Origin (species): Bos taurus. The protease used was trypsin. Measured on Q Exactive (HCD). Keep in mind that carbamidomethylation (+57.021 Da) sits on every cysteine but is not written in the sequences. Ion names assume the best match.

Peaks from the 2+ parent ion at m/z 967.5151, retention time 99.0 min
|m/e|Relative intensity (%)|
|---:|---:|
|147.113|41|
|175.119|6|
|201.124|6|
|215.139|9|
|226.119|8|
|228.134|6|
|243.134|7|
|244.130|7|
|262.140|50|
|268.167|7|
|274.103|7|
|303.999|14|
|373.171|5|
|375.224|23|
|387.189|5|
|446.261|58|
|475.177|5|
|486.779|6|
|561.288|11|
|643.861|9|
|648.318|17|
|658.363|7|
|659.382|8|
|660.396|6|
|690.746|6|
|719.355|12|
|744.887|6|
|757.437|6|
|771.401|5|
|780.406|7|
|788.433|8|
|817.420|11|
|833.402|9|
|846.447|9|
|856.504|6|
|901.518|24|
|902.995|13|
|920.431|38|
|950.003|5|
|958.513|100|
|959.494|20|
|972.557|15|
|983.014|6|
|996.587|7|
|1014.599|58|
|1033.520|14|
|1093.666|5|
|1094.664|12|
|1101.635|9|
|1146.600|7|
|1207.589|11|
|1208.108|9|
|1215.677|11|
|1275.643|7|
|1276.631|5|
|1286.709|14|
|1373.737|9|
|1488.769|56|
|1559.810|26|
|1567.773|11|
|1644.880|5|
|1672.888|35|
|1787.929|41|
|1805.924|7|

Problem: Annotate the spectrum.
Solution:
mz,ion
147.113,y1
201.124,int IS
215.139,a2
243.134,b2
244.130,y2-18
262.140,y2
274.103,int ASD
375.224,y3
387.189,int SDAL
446.261,y4
561.288,y5
643.861,b11(2+)
648.318,y6
659.382,b5
719.355,y7
744.887,b13(2+)
771.401,b6-17
780.406,b14(2+)
788.433,b6
833.402,y8
846.447,y15(2+)
901.518,b7
902.995,y16(2+)
920.431,y9
958.513,parent-18(2+)
996.587,b8-18
1014.599,b8
1033.520,y10
1101.635,b9
1146.600,y11
1215.677,b10
1275.643,y12
1286.709,b11
1373.737,b12
1488.769,b13
1559.810,b14
1672.888,b15
1787.929,b16

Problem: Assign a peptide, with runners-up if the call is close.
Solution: EIFLRELISNASDALDK 99%

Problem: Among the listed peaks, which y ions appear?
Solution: y1, y2, y3, y4, y5, y6, y7, y8, y9, y10, y11, y12, y15 and y16.